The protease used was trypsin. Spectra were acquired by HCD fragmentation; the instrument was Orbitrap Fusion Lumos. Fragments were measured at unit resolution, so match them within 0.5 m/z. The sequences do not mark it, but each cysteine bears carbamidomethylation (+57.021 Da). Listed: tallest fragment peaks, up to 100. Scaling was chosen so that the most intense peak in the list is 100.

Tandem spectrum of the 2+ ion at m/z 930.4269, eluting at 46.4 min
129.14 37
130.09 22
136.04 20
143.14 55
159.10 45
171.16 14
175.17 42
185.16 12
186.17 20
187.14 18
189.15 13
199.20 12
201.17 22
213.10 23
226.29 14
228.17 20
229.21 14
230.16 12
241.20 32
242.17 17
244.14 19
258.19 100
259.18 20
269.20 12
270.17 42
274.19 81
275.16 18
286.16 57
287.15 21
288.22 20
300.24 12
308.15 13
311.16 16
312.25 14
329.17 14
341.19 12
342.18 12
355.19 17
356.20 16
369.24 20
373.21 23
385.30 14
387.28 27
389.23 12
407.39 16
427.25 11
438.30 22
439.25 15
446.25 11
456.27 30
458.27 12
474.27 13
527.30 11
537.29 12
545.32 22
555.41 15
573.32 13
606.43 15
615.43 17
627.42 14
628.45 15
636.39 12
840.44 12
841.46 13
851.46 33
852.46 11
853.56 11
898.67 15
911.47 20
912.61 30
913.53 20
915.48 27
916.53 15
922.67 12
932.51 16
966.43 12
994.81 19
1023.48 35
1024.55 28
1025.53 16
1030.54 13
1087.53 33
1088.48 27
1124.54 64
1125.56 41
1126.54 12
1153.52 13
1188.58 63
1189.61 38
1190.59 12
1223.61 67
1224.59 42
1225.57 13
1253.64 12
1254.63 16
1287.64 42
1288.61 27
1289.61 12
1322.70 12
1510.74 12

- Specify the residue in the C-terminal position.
  R = arginine.

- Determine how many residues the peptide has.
  It contains 16 residues.

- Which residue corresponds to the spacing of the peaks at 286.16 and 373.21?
  With a residue mass of 87.03, serine (S) matches the gap of 87.05.

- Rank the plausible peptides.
  WVSTVVTGDSYM(ox)EDVR, near certain

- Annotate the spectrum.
  136.04 is imm(Y); 175.17 is y1+; 258.19 is a2+; 274.19 is y2+; 286.16 is b2+; 355.19 is b3-H2O+; 373.21 is b3+; 389.23 is y3+; 446.25 is a4+; 456.27 is b4-H2O+; 474.27 is b4+; 545.32 is a5+; 555.41 is b5-H2O+; 573.32 is b5+; 915.48 is y7+; 916.53 is y7+ M+1; 1030.54 is y8+; 1087.53 is y9+; 1088.48 is y9+ M+1; 1188.58 is y10+; 1189.61 is y10+ M+1; 1287.64 is y11+; 1288.61 is y11+ M+1